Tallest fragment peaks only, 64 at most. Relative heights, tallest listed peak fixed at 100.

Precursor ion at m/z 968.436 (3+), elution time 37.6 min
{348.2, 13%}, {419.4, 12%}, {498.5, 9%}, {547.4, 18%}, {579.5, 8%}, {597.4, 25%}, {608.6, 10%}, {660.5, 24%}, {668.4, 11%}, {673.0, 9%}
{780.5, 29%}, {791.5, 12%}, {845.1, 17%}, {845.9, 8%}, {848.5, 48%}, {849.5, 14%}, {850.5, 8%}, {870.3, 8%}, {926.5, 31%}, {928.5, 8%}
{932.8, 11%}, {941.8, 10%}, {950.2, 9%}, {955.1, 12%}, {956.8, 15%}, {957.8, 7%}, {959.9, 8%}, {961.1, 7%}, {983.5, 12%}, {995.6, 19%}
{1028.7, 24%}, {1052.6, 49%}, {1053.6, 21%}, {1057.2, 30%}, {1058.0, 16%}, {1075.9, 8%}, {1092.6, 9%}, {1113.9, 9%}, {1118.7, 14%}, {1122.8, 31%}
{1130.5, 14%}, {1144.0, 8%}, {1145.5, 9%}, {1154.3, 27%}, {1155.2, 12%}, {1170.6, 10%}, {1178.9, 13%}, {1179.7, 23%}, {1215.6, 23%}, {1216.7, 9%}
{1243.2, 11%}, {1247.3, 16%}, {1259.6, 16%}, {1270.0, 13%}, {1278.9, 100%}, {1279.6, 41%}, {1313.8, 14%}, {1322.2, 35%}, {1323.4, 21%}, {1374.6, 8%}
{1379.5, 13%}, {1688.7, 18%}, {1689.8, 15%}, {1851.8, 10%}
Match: GQGPAWAN[Deamidated]SLFEDNAEYGFGMLQASNK
Estimated confidence: 95%
Monoisotopic mass: 2902.2868 Da
Bonds covered: 20 of 26
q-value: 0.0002
Protein's organism: Eubacterium limosum
Stretches of unproven order: G1-A5, N8-S9, N14-A15
Annotation:
- 348.2: y3
- 419.4: y4
- 498.5: y9++
- 547.4: y5
- 597.4: b6
- 608.6: y11++
- 660.5: y6
- 668.4: b7
- 673.0: y12++
- 780.5: b15++
- 791.5: y7
- 845.1: b16++
- 848.5: y8
- 849.5: y8 iso1
- 870.3: b9
- 926.5: b17++
- 955.1: b18++
- 983.5: b10
- 995.6: y9
- 1028.7: b19++
- 1052.6: y10
- 1053.6: y10 iso1
- 1057.2: b20++
- 1118.7: y20++
- 1122.8: b21++
- 1130.5: b11
- 1154.3: y21++
- 1178.9: b22++
- 1215.6: y11
- 1216.7: y11 iso1
- 1243.2: b23++
- 1247.3: y22++
- 1259.6: b12
- 1278.9: b24++
- 1322.2: b25++
- 1374.6: b13
- 1379.5: b26++
- 1688.7: b16
- 1689.8: b16 iso1
- 1851.8: b17

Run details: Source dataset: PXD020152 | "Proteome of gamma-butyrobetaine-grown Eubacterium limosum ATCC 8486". Sample from Eubacterium limosum. Recorded for this sample: strain: ATCC 8486; genome: CP019962.1; material: cells; treatment: gamma-butyrobetaine as growth substrate; dose: 50 mM; medium: defined anaerobic low salt medium. Proteins were digested with trypsin. Spectrometer: Orbitrap Fusion. Low-resolution MS/MS; allow 0.5 m/z on fragment masses.